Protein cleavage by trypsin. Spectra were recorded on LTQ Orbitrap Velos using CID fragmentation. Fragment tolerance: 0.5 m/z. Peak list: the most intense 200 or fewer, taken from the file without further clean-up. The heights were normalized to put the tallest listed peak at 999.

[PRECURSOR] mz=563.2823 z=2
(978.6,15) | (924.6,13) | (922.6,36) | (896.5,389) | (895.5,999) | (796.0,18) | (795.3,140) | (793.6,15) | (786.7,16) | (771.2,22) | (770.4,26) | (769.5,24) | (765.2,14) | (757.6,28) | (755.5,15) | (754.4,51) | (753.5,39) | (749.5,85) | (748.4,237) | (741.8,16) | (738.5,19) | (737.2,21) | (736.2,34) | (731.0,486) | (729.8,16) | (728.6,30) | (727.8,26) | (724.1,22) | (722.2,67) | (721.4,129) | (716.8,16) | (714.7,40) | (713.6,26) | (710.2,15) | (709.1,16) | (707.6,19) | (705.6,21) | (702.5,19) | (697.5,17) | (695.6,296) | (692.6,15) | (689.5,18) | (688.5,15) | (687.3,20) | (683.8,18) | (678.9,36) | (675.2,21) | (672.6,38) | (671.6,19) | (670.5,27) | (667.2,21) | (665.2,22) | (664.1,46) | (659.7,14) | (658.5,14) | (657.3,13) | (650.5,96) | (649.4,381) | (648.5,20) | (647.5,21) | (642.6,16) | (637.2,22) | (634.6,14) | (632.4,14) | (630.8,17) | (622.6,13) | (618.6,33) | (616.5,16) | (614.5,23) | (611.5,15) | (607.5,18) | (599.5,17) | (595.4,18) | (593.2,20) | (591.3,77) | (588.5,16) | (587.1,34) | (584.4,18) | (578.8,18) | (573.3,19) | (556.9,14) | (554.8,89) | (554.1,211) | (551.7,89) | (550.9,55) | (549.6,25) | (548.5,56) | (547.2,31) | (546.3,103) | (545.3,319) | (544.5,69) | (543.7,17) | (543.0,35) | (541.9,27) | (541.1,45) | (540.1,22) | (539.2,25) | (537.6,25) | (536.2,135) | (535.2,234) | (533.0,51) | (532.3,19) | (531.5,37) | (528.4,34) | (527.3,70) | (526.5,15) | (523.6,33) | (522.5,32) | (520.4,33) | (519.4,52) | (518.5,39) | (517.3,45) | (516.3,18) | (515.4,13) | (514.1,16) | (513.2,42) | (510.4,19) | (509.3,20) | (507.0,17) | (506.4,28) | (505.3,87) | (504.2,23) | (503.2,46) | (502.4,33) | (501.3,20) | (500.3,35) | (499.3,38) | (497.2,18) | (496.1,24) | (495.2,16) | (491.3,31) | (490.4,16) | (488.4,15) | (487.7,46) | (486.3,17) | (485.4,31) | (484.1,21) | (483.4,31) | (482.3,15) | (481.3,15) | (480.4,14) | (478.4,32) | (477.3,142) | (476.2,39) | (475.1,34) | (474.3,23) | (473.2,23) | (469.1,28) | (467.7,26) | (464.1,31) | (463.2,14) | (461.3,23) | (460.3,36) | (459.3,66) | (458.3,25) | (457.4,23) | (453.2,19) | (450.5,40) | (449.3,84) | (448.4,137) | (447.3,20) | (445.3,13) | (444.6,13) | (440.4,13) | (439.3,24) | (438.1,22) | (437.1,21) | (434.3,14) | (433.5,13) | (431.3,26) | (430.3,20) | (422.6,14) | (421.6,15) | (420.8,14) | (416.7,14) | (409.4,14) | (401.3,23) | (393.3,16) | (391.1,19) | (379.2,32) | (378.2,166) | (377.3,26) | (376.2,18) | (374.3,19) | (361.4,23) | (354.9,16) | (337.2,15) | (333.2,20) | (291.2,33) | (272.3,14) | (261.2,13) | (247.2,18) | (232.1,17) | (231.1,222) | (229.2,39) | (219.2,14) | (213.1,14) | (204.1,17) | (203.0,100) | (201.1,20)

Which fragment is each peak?
203.0 a2, 231.1 b2, 291.2 y3, 378.2 b3, 379.2 b3 isotope, 448.4 y8++, 459.3 b4-H2O, 477.3 b4, 478.4 b4 isotope, 517.3 y5-H2O, 535.2 y5, 554.1 prec-H2O++, 591.3 b5, 649.4 y6, 650.5 y6 isotope, 748.4 y7, 749.5 y7 isotope, 895.5 y8, 896.5 y8 isotope, 922.6 b8

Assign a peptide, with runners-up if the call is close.
TEFVNPFSGK (99%)

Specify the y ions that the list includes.
y3, y5, y6, y7 and y8.

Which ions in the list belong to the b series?
b2, b3, b4, b5 and b8.

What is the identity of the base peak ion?
m/z 895.5, ion y8, the last 8 residues (FVNPFSGK), charge 1+.

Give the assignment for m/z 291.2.
m/z 291.2: y3, the last 3 residues (SGK), charge 1+.